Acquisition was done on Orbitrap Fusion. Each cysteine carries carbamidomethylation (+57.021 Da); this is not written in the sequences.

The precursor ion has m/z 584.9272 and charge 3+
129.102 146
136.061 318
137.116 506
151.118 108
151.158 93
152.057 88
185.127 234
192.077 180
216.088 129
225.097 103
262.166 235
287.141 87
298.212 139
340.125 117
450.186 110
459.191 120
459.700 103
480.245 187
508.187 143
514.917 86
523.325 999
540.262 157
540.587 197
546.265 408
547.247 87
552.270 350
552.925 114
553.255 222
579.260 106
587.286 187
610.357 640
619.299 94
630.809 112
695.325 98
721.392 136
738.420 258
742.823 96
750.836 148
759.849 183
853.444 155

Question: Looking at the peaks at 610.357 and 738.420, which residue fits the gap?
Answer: Between the peaks lies a gap of 128.063, matching glutamine (Q), for which the residue mass is 128.059.

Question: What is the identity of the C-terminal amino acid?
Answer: Residue: arginine (R).

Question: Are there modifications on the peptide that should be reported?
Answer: Yes, it carries a heavy SILAC label on K1, phosphorylation on S6 and a heavy SILAC label on R14.

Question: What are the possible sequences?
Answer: {"K(+8.01)EESHS(+79.97)NDQSPQIR(+10.01)": 0.95}

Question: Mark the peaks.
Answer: 185.127 -> y1; 298.212 -> y2; 523.325 -> y4; 262.166 -> y4 2+; 610.357 -> y5; 738.420 -> y6; 853.444 -> y7; 619.299 -> b5; 508.187 -> b8 2+; 721.392 -> y6-NH3; 587.286 -> y10-H3PO4 2+; 630.809 -> y11-H3PO4 2+; 695.325 -> y12-H3PO4 2+; 759.849 -> y13-H3PO4 2+; 552.270 -> p-H3PO4 3+; 579.260 -> p-NH3 3+; 225.097 -> internal SH

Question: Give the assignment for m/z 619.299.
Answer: It is b5 at m/z 619.299: the first 5 residues (KEESH), charge 1+.

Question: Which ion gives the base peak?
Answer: The m/z 523.325 peak is y4, meaning the last 4 residues (PQIR), charge 1+.

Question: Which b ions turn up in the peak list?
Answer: b5 and b8.